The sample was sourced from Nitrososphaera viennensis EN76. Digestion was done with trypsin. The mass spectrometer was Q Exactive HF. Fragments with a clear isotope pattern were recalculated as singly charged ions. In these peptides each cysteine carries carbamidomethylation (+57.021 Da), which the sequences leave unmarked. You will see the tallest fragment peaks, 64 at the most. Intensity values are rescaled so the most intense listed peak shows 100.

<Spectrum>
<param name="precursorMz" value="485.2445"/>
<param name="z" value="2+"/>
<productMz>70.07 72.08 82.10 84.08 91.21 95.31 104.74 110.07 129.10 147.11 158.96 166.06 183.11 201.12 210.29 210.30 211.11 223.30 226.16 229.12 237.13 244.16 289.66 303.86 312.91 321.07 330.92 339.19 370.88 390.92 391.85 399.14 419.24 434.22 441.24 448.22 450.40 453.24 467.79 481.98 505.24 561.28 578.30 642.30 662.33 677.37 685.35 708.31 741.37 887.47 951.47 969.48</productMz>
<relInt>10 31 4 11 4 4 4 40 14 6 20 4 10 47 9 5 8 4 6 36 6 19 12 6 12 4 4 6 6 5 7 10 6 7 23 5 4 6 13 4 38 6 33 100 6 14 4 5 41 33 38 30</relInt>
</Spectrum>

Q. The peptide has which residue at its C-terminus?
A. Lysine (K)

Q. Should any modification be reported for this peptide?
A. Yes; oxidation on M7.

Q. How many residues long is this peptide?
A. Residue count: 9.

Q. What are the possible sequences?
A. EVVHGGM[+15.9949]PK (99%)

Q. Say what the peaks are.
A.
y1	147.11
y2	244.16
y4	448.22
y5	505.24
y6	642.30
y7	741.37
b2	229.12
y1-H2O	129.10
y2-H2O	226.16
y5-CH4SO	441.24
y6-CH4SO	578.30
y7-CH4SO	677.37
b2-H2O	211.11
b6-H2O	561.28
b7-CH4SO	662.33
b7-H2O	708.31
a2	201.12
precursor-CH4SO²⁺	453.24
precursor	969.48
internal-VH	237.13
internal-HGGM[+15.9949]	399.14
immonium P	70.07
immonium V	72.08
immonium K-NH3	84.08
immonium H	110.07